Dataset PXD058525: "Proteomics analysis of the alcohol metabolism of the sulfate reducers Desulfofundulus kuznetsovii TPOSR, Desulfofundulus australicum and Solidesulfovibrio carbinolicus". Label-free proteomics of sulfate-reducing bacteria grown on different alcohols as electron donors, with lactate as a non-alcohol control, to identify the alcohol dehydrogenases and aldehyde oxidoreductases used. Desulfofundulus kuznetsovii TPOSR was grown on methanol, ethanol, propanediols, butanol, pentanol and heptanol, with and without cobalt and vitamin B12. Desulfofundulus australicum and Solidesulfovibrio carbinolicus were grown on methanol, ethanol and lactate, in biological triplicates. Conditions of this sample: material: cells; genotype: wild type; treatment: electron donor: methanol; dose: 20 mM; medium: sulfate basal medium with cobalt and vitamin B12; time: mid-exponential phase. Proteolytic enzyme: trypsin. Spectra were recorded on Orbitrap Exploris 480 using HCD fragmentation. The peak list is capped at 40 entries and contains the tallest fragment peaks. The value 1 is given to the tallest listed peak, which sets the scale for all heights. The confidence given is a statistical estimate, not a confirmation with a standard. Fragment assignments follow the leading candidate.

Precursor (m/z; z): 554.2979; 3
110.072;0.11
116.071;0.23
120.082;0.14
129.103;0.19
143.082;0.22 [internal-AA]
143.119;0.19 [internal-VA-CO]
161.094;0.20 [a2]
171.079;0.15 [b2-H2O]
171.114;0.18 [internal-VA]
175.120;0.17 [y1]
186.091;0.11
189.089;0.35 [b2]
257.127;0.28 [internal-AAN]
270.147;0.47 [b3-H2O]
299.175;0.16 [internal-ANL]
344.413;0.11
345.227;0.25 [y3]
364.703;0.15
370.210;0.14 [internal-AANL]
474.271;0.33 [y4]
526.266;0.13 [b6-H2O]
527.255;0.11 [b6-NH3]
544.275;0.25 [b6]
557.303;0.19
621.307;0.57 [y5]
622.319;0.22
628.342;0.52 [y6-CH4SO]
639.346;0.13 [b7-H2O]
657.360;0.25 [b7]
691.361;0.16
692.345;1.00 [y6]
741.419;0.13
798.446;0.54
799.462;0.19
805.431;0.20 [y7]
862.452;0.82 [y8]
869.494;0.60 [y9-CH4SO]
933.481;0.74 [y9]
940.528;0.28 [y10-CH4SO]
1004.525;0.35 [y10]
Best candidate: STVAANLAAGLAM[+15.9949]EGLR
Posterior probability: 99%
Calculated monoisotopic mass: 1659.8614 Da; Mass error: +6.3 ppm; Intensity explained: 79%; Backbone bonds with an ion: 11 of 16; Neutral mass: 1659.872 Da; Order taken from the database: S1-T2, V3-N6, G15-L16